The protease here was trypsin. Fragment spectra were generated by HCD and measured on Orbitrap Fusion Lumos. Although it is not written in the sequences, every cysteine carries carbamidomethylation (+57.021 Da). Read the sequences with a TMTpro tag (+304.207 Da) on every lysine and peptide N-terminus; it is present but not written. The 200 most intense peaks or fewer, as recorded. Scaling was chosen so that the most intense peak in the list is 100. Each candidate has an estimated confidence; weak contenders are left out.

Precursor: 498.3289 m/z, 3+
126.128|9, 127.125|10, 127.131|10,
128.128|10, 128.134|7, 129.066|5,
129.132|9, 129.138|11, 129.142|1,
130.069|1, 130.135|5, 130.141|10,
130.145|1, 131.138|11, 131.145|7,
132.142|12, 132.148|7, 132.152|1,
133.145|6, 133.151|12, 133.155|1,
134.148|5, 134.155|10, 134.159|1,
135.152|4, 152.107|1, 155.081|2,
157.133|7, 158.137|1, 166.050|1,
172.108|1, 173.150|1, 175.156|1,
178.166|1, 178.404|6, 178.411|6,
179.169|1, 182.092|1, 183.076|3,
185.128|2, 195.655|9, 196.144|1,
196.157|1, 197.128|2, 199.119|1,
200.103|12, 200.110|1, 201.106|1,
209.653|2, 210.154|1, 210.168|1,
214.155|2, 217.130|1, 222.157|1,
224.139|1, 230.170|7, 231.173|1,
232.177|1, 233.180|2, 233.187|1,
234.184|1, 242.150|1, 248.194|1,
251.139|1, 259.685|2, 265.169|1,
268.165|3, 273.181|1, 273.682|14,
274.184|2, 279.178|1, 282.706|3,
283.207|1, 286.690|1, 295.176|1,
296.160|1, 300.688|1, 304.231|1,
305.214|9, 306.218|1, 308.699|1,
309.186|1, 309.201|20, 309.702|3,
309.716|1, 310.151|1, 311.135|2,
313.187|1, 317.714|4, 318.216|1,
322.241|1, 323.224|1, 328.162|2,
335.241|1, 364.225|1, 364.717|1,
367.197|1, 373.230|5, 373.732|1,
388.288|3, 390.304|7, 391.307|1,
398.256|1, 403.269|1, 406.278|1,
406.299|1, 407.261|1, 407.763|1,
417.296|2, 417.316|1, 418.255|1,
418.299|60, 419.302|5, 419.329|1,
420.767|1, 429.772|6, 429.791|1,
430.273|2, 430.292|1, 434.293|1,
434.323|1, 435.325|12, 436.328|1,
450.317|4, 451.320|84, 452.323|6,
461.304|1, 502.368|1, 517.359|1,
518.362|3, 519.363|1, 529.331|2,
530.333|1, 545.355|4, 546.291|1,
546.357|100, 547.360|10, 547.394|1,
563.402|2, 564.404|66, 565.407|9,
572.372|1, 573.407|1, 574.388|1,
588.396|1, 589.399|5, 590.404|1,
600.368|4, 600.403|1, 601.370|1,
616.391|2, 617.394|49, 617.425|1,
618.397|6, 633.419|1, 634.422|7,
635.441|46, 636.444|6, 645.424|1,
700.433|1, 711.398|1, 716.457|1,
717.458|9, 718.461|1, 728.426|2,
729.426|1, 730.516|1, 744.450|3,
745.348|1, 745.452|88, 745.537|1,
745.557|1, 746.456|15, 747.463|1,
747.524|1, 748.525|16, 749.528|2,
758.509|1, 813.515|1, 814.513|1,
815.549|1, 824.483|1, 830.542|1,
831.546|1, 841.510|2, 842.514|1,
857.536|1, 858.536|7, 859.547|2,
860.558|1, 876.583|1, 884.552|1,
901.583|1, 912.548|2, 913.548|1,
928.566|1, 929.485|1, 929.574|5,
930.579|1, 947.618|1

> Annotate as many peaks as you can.
451.32: y1
564.40: y2
282.71: y2^2
635.44: y3
748.53: y4
876.58: y5
947.62: y6
418.30: b1
546.36: b2
617.39: b3
745.45: b4
858.54: b5
929.57: b6
434.29: y1-NH3
730.52: y4-H2O
529.33: b2-NH3
600.37: b3-NH3
728.43: b4-NH3
841.51: b5-NH3
912.55: b6-NH3
390.30: a1
518.36: a2
589.40: a3
717.46: a4
830.54: a5
901.58: a6
157.13: internal-LA-CO
172.11: internal-QA-CO
185.13: internal-LA
200.10: internal-QA
214.16: internal-QL-CO
242.15: internal-QL
313.19: internal-AQL
328.16: internal-QAQ
305.21: intact tag
126.13: tag reporter
127.13: tag reporter
127.13: tag reporter
128.13: tag reporter
128.13: tag reporter
129.13: tag reporter
129.14: tag reporter
129.14: tag reporter
130.14: tag reporter
130.14: tag reporter
130.15: tag reporter
131.14: tag reporter
131.15: tag reporter
132.14: tag reporter
132.15: tag reporter
132.15: tag reporter
133.15: tag reporter
133.15: tag reporter
133.16: tag reporter
134.15: tag reporter
134.16: tag reporter
134.16: tag reporter
135.15: tag reporter
158.14: internal-LA-CO isotope
201.11: internal-QA isotope
283.21: y2^2 isotope
306.22: intact tag isotope
391.31: a1 isotope
419.30: b1 isotope
452.32: y1 isotope
519.36: a2 isotope
530.33: b2-NH3 isotope
547.36: b2 isotope
565.41: y2 isotope
590.40: a3 isotope
601.37: b3-NH3 isotope
618.40: b3 isotope
636.44: y3 isotope
718.46: a4 isotope
729.43: b4-NH3 isotope
746.46: b4 isotope
747.46: b4 2nd isotope
749.53: y4 isotope
831.55: a5 isotope
842.51: b5-NH3 isotope
859.55: b5 isotope
860.56: b5 2nd isotope
913.55: b6-NH3 isotope
930.58: b6 isotope

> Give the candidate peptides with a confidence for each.
IQAQLALK
Estimated probability: 0.99
Not ruled out: -